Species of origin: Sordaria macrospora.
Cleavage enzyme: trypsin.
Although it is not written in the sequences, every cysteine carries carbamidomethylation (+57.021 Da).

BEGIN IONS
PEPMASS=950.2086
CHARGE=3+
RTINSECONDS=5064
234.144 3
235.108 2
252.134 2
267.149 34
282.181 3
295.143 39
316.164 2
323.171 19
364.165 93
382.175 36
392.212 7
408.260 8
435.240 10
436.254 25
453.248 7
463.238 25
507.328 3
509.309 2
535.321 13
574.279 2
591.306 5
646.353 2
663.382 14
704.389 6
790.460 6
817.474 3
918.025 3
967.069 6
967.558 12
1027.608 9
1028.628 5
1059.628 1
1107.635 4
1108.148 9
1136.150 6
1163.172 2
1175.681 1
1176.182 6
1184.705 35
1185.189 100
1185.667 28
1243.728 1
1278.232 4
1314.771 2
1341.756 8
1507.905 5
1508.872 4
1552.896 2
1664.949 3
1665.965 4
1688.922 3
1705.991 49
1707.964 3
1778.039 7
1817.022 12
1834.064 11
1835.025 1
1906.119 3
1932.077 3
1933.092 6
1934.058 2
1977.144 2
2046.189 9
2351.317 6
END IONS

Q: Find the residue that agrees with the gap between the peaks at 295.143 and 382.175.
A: Delta = 87.032; match: serine (S) (residue mass 87.032).

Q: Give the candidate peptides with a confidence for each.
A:
- FFSVPGPAIVQPTPQRVPLLLQAGTSK (99%)

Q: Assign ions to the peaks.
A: y2+ at 234.14, y4+ at 392.21, y6+ at 591.31, y7+ at 704.39, y8+ at 817.47, y10+ at 1027.61, y14+ at 1507.91, y16+ at 1705.99, y17+ at 1834.06, y18+ at 1933.09, y18++ at 967.07, y19+ at 2046.19, y21++ at 1107.64, y22++ at 1136.15, y23++ at 1184.71, b2+ at 295.14, b3+ at 382.18, y6-NH3+ at 574.28, y17-NH3+ at 1817.02, y23-NH3+ at 2351.32, y23-H2O++ at 1175.68, y23-NH3++ at 1176.18, b3-H2O+ at 364.17, b4-H2O+ at 463.24, a2+ at 267.15, int FS at 235.11, int PGP at 252.13, int PAI at 282.18, int PGPA at 323.17, int PGPAI at 436.25, int PAIVQ at 509.31, int PGPAIV at 535.32

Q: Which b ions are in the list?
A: b2 and b3.

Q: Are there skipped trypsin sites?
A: 1, C-terminal to R16.

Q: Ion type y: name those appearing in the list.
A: y2, y4, y6, y7, y8, y10, y14, y16, y17, y18, y19, y21, y22 and y23.